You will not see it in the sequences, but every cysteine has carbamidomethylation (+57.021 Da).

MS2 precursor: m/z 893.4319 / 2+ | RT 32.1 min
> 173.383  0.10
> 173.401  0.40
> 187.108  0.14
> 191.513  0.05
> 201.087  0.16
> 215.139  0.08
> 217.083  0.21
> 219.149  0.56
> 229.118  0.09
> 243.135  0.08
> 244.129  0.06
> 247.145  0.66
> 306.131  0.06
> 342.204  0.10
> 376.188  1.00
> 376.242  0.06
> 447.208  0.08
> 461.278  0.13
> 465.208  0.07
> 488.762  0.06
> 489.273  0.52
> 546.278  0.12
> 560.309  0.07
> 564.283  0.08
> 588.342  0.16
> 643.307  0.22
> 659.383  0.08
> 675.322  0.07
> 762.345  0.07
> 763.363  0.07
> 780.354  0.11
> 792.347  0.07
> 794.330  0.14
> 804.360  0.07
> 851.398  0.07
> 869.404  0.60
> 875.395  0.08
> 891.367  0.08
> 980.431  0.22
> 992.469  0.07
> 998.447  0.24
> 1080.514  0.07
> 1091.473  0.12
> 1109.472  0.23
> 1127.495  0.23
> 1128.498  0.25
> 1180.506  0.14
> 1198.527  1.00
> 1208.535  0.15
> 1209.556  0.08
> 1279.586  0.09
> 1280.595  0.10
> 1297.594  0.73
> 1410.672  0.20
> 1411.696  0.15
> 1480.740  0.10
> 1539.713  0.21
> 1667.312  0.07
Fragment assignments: {"int. VS": 187.108, "y2-H2O": 201.087, "int. EI-CO": 215.139, "int. SE": 217.083, "a2": 219.149, "int. VE": 229.118, "int. EI": 243.135, "b2": 247.145, "y3": 306.131, "int. VEI": 342.204, "b3": 376.188, "a4": 461.278, "int. PQ(+0.98)HT": 465.208, "b4": 489.273, "int. PQ(+0.98)HTV": 564.283, "b5": 588.342, "y6": 643.307, "b6": 659.383, "y8-H2O": 851.398, "y8": 869.404, "y9-H2O": 980.431, "y9": 998.447, "y10-H2O": 1109.472, "y10": 1127.495, "y10 isotope": 1128.498, "y11-H2O": 1180.506, "y11": 1198.527, "y12-H2O": 1279.586, "y12-H2O isotope": 1280.595, "y12": 1297.594, "y13": 1410.672, "b13": 1480.740, "y14": 1539.713}
Best match: FVEIVAEEPQ(+0.98)HTVSEA
Confidence: high
Theoretical neutral mass: 1784.8469 Da
Mass error: +1.3 ppm
Matched intensity: 78%
Bonds covered: 9 of 15
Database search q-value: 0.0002
Species: Ferrimicrobium acidiphilum
Precursor neutral mass: 1784.849 Da
Order taken from the database: F1-V2, P9-Q10, H11-V13, S14-A16

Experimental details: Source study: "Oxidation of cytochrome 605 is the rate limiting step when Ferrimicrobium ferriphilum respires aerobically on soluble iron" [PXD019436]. Sample species: Ferrimicrobium acidiphilum DSM 19497. Conditions of this sample: run type: fraction series; strain: DSM 19497; material: cells; fraction: basic reverse phase fraction 05. Enzyme used for proteolysis: trypsin. The spectra come from Orbitrap Fusion, and fragmentation was by HCD.